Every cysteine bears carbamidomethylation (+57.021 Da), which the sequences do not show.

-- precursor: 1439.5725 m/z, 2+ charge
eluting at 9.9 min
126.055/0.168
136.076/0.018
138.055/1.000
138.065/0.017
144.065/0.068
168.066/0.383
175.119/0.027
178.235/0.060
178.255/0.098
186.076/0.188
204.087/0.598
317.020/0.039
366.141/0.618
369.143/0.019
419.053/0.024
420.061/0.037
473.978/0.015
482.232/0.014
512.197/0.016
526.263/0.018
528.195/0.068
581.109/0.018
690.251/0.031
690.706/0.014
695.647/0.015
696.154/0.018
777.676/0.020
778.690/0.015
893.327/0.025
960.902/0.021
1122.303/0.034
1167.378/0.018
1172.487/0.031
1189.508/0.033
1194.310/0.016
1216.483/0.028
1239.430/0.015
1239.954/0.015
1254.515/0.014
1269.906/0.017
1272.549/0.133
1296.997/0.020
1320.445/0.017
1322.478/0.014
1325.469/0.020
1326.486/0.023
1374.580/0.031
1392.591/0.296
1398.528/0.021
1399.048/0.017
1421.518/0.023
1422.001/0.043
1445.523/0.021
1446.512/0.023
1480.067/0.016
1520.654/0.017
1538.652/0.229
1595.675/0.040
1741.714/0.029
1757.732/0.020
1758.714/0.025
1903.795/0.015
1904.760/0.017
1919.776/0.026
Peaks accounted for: y1 +R 175.12 | y4 +STY 526.26 | b3-18 369.14 | HexNAc fragment 138.06 | HexNAc fragment 144.07 | HexNAc-2H2O 168.07 | HexNAc-H2O 186.08 | HexNAc 204.09 | HexHexNAc 366.14 | Hex2HexNAc 528.20 | Y3 1741.71 | Y4 1903.80 | imm. Y 136.08
Candidate: EEQFNSTYR plus an N-glycan near 1705 Da; its composition is open - fairly confident
Measured neutral mass: 2877.130 Da

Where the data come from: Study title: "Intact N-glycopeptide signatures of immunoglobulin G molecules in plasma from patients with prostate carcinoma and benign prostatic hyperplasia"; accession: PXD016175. In terms of species, the sample is from Homo sapiens. Recorded for this sample: material: blood plasma, purified IgG; clinical group: prostate carcinoma; extract: HILIC N-glycopeptide enrichment. Proteins were cut into peptides with trypsin. Instrument and fragmentation method: Orbitrap Fusion Lumos, HCD.